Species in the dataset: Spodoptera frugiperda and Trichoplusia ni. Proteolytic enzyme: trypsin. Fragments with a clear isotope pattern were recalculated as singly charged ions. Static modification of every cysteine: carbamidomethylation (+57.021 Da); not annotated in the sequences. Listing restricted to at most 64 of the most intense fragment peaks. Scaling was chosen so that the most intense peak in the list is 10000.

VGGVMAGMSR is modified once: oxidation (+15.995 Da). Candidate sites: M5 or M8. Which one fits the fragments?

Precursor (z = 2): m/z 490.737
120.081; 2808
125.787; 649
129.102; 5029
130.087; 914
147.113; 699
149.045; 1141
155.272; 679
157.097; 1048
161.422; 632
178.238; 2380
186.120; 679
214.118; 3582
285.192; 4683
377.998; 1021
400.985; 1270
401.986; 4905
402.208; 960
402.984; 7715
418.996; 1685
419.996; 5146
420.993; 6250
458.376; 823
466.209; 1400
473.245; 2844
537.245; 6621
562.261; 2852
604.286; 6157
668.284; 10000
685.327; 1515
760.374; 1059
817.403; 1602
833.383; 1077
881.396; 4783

Checked against y4 at 466.209 and y5 at 537.245: M8 fits, no fit for M5. Result: site M8, VGGVMAGM[+15.9949]SR.

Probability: 99%
Marked peaks: 129.102 is a2; 157.097 is b2; 214.118 is b3; 402.208 is y4-CH4SO; 466.209 is y4; 473.245 is y5-CH4SO; 537.245 is y5; 604.286 is y6-CH4SO; 668.284 is y6; 760.374 is y8-CH4SO; 817.403 is y9-CH4SO; 881.396 is y9